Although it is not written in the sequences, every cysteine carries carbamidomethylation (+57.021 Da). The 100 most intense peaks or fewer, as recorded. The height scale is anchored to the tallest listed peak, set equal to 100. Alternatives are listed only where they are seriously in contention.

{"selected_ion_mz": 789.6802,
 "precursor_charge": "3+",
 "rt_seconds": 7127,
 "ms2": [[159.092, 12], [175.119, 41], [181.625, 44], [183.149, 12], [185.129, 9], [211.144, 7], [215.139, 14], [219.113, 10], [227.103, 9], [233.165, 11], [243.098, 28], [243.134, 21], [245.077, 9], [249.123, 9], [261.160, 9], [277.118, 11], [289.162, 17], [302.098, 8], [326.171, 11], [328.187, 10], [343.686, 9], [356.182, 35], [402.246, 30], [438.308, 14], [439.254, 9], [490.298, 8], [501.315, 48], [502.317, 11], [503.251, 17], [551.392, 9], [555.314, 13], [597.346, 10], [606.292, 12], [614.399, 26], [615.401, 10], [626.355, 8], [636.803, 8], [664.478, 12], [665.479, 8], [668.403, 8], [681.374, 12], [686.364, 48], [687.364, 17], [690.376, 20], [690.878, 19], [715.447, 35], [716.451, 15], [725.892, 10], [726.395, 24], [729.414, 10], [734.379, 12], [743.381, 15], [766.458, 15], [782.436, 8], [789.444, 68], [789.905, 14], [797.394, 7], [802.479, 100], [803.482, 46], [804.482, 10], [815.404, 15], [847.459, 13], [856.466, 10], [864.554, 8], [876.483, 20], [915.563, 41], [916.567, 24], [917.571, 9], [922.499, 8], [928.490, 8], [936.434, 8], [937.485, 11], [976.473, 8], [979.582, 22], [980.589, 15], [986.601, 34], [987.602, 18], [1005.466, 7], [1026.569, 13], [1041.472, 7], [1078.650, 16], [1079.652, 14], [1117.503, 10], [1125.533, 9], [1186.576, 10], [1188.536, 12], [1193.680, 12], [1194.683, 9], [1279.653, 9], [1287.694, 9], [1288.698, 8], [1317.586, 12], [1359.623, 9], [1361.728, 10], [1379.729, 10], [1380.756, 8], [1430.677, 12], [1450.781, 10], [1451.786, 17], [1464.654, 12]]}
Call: (ac)-AELFMECEEEELEPWQQK
Conf.: 0.90
Chemical formula: C103H151N23O37S2
Mass error: +4.4 ppm
Backbone bonds with an ion: 7 of 17
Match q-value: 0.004
Residues whose order the peaks leave open: A1-E2, M5-E9, P14-K18
Explained peaks: y5 686.364, b3 356.182, b2 243.098, y5 isotope 687.364, b4 503.251, y6 815.404, W immonium 159.092, y9 1186.576, a3 328.187, y5++ 343.686, y7 928.490, y6-H2O 797.394
Likely co-fragmented peptide: KPLVIIAEDVDGEALSTLVLNR [z=3] - y1 175.119, y2 289.162, y3 402.246, b4 438.308, y4 501.315, b5 551.392, y5 614.399, b6 664.478, y6 715.447, y7 802.479, b8 864.554, y8 915.563, b9 979.582, y9 986.601, b10 1078.650, b11 1193.680, y12 1287.694, b14 1450.781

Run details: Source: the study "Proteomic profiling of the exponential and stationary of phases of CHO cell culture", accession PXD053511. The sample material stems from Cricetulus griseus. Recorded for this sample: strain: CHO-K1GS (non-antibody producing); material: cell pellet; medium: CD FortiCHO with 4 mM L-glutamine; treatment: cycloheximide before harvest; dose: 100 µg/ml for 5 min; time: 96 h (exponential phase). For digestion, trypsin was used. Acquisition: HCD on Orbitrap Eclipse.